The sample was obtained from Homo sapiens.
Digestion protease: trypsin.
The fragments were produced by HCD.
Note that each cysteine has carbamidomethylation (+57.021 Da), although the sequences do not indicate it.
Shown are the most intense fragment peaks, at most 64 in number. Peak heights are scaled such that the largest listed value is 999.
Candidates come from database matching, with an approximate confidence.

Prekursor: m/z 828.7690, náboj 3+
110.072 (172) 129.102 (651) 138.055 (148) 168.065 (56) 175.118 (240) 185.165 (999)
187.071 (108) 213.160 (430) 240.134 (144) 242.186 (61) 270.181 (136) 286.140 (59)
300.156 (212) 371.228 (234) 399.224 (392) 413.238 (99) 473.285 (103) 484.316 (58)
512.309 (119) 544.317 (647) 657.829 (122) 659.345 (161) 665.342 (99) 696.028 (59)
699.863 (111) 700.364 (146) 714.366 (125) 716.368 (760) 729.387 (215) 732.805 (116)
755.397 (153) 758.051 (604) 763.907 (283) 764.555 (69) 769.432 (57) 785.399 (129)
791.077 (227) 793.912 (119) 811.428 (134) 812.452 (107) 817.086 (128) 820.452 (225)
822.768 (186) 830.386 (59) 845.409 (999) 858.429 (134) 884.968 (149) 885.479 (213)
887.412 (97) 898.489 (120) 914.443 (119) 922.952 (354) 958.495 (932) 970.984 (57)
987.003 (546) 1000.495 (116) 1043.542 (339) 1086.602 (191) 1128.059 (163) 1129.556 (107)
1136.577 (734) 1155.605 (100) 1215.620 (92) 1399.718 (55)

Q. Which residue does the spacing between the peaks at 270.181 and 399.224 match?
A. gap=129.043; residue=glutamate (E); residue mass=129.043

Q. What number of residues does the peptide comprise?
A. Residues: 22.

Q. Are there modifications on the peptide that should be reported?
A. No reportable modification.

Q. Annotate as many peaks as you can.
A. 175.118 (y1), 473.285 (y4), 544.317 (y5), 659.345 (y6), 716.368 (y7), 845.409 (y8), 958.495 (y9), 1086.602 (y10), 1215.620 (y11), 665.342 (y12^2), 729.387 (y13^2), 793.912 (y14^2), 858.429 (y15^2), 922.952 (y16^2), 987.003 (y17^2), 1043.542 (y18^2), 1136.577 (y20^2), 758.051 (y20^3), 791.077 (y21^3), 213.160 (b2), 270.181 (b3), 399.224 (b4), 512.309 (b5), 898.489 (b8), 699.863 (b12^2), 763.907 (b13^2), 820.452 (b14^2), 884.968 (b15^2), 970.984 (b17^2), 785.399 (y14-NH3^2), 914.443 (y16-NH3^2), 1128.059 (y20-NH3^2), 755.397 (b13-NH3^2), 185.165 (a2), 242.186 (a3), 371.228 (a4), 484.316 (a5), 822.768 (parent-H2O^3), 187.071 (int. GE), 286.140 (int. VGE), 300.156 (int. GEI), 700.364 (b12^2+i)

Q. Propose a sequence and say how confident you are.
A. LVGEIKEEEKNEKLEGDAALNR
Match confidence: very high